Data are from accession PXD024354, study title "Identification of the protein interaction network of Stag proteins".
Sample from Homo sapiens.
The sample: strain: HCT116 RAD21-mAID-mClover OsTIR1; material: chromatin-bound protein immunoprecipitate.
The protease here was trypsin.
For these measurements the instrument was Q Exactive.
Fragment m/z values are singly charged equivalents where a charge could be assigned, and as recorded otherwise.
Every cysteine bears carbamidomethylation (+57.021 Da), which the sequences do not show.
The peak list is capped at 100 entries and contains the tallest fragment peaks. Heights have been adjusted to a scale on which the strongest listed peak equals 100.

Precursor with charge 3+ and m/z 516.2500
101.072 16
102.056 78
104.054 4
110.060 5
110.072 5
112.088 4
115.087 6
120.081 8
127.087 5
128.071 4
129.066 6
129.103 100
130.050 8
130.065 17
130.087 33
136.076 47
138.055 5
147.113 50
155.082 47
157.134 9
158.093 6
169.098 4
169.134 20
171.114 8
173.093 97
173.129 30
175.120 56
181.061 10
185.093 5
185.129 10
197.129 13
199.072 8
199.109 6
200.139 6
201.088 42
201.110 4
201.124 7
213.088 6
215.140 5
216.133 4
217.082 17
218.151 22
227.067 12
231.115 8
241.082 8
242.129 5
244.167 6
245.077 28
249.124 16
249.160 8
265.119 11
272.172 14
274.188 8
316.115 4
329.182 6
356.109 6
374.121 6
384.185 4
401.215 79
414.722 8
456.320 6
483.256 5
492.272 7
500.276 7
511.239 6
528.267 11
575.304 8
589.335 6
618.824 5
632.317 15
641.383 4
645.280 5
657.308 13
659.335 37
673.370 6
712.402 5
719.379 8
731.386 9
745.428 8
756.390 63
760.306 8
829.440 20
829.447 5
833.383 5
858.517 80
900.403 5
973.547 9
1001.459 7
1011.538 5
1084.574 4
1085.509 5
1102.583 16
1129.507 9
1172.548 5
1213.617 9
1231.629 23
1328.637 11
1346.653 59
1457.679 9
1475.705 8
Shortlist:
1) AEDEEDIRAATQAK | 0.99
Theoretical neutral mass: 1545.7271 Da; Share of listed intensity explained: 45%; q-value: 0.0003; Source protein: Helicase SRCAP (SRCAP, Q6ZRS2); Location: 2248-2261; Protein's organism: Homo sapiens; Stretches of unproven order: A9-Q12
Fragment assignments:
  101.072 imm. Q
  102.056 imm. E
  112.088 imm. R-NH3
  129.103 y_1-H2O+
  130.087 y_1-NH3+
  147.113 y_1+
  173.093 a_2+
  200.139 y_2-H2O+
  201.088 b_2+
  201.124 y_2-NH3+
  218.151 y_2+
  316.115 b_3+
  329.182 y_3-NH3+
  356.109 EDE-H2O internal
  374.121 EDE internal
  589.335 y_6+
  745.428 y_7+
  858.517 y_8+
  973.547 y_9+
  1084.574 y_10-H2O+
  1102.583 y_10+
  1213.617 y_11-H2O+
  1231.629 y_11+
  1328.637 y_12-H2O+
  1346.653 y_12+
  1457.679 y_13-H2O+
  1475.705 y_13+